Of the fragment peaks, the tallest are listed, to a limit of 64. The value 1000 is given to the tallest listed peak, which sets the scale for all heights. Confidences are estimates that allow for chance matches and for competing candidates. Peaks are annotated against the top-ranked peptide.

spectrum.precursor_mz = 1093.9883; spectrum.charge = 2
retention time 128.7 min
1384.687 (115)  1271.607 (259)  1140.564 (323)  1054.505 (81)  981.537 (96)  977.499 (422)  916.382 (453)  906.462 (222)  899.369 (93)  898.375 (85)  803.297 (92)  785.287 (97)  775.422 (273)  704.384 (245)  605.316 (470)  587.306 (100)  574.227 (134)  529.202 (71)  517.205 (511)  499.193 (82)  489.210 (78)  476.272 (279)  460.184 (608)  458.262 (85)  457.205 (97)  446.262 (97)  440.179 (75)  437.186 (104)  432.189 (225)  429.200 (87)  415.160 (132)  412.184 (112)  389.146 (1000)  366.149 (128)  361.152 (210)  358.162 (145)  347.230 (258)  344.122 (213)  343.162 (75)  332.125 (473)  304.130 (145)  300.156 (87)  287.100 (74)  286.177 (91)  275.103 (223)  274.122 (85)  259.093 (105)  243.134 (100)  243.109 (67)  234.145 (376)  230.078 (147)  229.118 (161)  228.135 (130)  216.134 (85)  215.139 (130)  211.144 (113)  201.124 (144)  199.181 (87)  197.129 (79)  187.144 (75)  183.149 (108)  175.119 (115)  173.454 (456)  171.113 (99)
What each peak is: y2 +SK = 234.145, y3 +L = 347.230, y4 +E = 476.272, y5 +E = 605.316, y6 +V = 704.384, y7 +A = 775.422, y8 +M = 906.462, y9 +A = 977.499, y10 +Y = 1140.564, y11 +M = 1271.607, y12 +L = 1384.687, b2 +[-17.0265]-QY = 275.103, b3 +G = 332.125, b4 +G = 389.146, b5 +A = 460.184, b6 +G = 517.205, b7 +G = 574.227, b9 +DN = 803.297, b10 +L = 916.382, y2-18 = 216.134, y4-18 = 458.262, y5-18 = 587.306, b6-18 = 499.193, b9-18 = 785.287, b10-18 = 898.375, a3 = 304.130, a4 = 361.152, a5 = 432.189, a6 = 489.210, int(AV) = 171.113, int(LS) = 201.124, int(EL-28) = 215.139, int(NL) = 228.135, int(VE) = 229.118, int(DN) = 230.078, int(GGAG) = 243.109, int(EL) = 243.134, int(EE) = 259.093, int(AMA) = 274.122, int(GDN) = 287.100, int(AVE) = 300.156, int(DNL) = 343.162, int(GGDN) = 344.122, int(VEE) = 358.162, int(MYA) = 366.149, int(AVEE) = 429.200, int(YAMA) = 437.186
Top hit: [-17.0265]-QYGGAGGDNLMYAMAVEELSK
Conf.: near certain
Modified residues: cyclisation to pyroglutamate on the N-terminus | Elemental formula: C94H143N23O33S2 | Error: -1.8 ppm | Intensity explained: 83% | Bonds covered: 17 of 20 | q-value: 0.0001 | From protein: Acyl-CoA dehydrogenase, C-terminal domain protein (bcd2, D5RDU9) | Position in protein: 58-78 | Taxon: Fusobacterium nucleatum

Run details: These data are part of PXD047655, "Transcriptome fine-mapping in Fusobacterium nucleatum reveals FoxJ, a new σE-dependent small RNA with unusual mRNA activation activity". The biological material was derived from Fusobacterium nucleatum subsp. nucleatum ATCC 23726. The sample: strain: ATCC 23726; material: cells; genome: NZ_CP028109.1. For digestion, trypsin was used. The spectra come from Orbitrap Fusion, and fragmentation was by HCD.